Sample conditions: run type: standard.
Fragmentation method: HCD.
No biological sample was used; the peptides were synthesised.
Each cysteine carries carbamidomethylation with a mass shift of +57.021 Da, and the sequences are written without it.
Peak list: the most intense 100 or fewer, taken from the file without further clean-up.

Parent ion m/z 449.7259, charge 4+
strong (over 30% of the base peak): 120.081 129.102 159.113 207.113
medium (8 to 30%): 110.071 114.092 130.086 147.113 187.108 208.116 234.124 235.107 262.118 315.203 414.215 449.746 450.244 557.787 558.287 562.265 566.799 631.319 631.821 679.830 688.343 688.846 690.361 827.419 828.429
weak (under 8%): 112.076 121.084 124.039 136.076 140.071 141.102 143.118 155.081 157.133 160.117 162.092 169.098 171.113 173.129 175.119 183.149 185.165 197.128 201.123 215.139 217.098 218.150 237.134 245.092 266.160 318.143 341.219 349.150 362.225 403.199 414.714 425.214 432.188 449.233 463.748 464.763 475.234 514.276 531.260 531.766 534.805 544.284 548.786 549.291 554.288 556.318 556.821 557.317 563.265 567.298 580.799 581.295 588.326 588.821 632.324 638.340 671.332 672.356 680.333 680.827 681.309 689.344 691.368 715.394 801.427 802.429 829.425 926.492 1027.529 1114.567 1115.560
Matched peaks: 147.113 [y1], 218.150 [y2], 315.203 [y3], 475.234 [y4], 562.265 [y5], 690.361 [y6], 827.419 [y7], 414.215 [y7^2], 926.492 [y8], 463.748 [y8^2], 1027.529 [y9], 514.276 [y9^2], 1114.567 [y10], 557.787 [y10^2], 631.319 [y11^2], 688.343 [y12^2], 187.108 [b2], 129.102 [y1-H2O], 130.086 [y1-NH3], 201.123 [y2-NH3], 672.356 [y6-H2O], 548.786 [y10-H2O^2], 679.830 [y12-NH3^2], 169.098 [b2-H2O], 403.199 [b4-H2O], 159.113 [a2], 207.113 [int(SF-CO)], 217.098 [int(SF-H2O)], 234.124 [int(FN-CO)], 235.107 [int(SF)], 237.134 [int(VH)], 262.118 [int(FN)], 266.160 [int(HK)], 349.150 [int(SFN)], 425.214 [int(STVH)], 110.071 [imm(H)], 120.081 [imm(F)], 121.084 [imm(F) iso1], 160.117 [a2 iso1], 208.116 [int(SF-CO) iso1], 414.714 [y7^2 iso1], 549.291 [y10-H2O^2 iso1], 558.287 [y10^2 iso1], 563.265 [y5 iso1], 631.821 [y11^2 iso1], 632.324 [y11^2 iso2], 680.333 [y12-NH3^2 iso1], 688.846 [y12^2 iso1], 689.344 [y12^2 iso2], 691.368 [y6 iso1], 828.429 [y7 iso1], 829.425 [y7 iso2]
Peptide matches:
* SVSFNFSTVHKSCPAK | firm, 99%
Modified residues: only the fixed ones
Calculated mass: 1794.8723 Da
Matched intensity: 77%
Backbone bonds with an ion: 13 of 15